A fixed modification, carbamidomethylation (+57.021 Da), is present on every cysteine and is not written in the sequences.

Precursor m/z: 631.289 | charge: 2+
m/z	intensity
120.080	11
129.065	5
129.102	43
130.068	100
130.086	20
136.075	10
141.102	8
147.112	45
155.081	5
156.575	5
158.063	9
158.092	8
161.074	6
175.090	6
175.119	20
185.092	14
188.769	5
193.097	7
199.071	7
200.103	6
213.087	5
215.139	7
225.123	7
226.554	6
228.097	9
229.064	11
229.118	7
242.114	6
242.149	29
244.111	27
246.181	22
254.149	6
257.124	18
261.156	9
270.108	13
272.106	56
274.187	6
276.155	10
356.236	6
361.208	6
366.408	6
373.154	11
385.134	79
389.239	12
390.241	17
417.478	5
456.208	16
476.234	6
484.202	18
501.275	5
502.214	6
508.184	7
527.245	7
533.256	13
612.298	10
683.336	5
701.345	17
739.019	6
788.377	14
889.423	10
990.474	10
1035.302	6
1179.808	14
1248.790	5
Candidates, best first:
#1 (+26)-MNTTSAPGDDVK [90%]
Theoretical neutral mass: 1260.5656 Da | Cleavages seen: 10 of 11 | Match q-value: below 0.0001 | Source protein: Dedicator of cytokinesis protein 2 (DOCK2, Q92608) | Location: 1388-1399 | Taxon: Homo sapiens | Residues the ladder does not order: A6-P7
Annotated peaks: 129.102 = y1-H2O | 130.068 = a1 | 130.086 = y1-NH3 | 147.112 = y1 | 155.081 = int(PG) | 158.063 = b1 | 244.111 = a2 | 246.181 = y2 | 270.108 = int(PGD) | 272.106 = b2 | 361.208 = y3 | 373.154 = b3 | 385.134 = int(PGDD) | 476.234 = y4 | 484.202 = int(PGDDV) | 533.256 = y5 | 612.298 = y6-H2O | 683.336 = y7-H2O | 701.345 = y7 | 788.377 = y8 | 889.423 = y9 | 990.474 = y10

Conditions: organism=Homo sapiens. Recorded for this sample: strain: OCI-AML5; material: cells. Proteolytic enzyme: trypsin. Spectra were acquired by HCD fragmentation; the instrument was Q Exactive HF.